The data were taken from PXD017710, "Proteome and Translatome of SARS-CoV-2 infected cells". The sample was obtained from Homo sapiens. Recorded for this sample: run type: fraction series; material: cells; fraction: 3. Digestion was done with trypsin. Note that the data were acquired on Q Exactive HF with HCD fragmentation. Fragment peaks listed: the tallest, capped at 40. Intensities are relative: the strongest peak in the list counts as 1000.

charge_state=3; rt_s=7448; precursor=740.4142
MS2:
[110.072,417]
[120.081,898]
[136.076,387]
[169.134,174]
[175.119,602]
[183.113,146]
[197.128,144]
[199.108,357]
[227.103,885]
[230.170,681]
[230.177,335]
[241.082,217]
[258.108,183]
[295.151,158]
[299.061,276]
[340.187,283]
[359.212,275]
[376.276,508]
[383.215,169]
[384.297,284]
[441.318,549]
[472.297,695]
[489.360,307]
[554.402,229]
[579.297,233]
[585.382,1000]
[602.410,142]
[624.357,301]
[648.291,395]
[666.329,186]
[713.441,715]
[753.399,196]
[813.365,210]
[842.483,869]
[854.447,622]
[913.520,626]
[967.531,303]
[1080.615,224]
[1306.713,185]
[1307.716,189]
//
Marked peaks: 175.119 is y1+ +R, 383.215 is y3+ +AH, 624.357 is y5+ +QL, 753.399 is y6+ +E, 854.447 is y7+ +T, 967.531 is y8+ +I, 1080.615 is y9+ +L, 1306.713 is y11+ +PE, 359.212 is b1+ +[+229.1629]-E, 472.297 is b2+ +I, 585.382 is b3+ +L, 713.441 is b4+ +Q, 842.483 is b5+ +E, 913.520 is b6+ +A, 295.151 is y2-NH3+, 199.108 is int. PE-CO, 227.103 is int. PE, 258.108 is int. QE, 340.187 is int. PEL, 110.072 is H immonium, 230.170 is tag ion, 1307.716 is y11+ M+1
Putative IDs:
1. [+229.1629]-EILQEAPELITEQLAHR - firm, 99%
PTMs: a TMT 6/10/11-plex tag on the N-terminus | Molecular formula: C95[13C]4H164N25[15N]O31 | Precursor mass error: +2.1 ppm | Bonds covered: 13 of 16 | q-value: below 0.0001 | From protein: Protein prune homolog 2 (PRUNE2, Q8WUY3) | Protein positions: 151-167 | Species: Homo sapiens | Precursor neutral mass: 2218.221 Da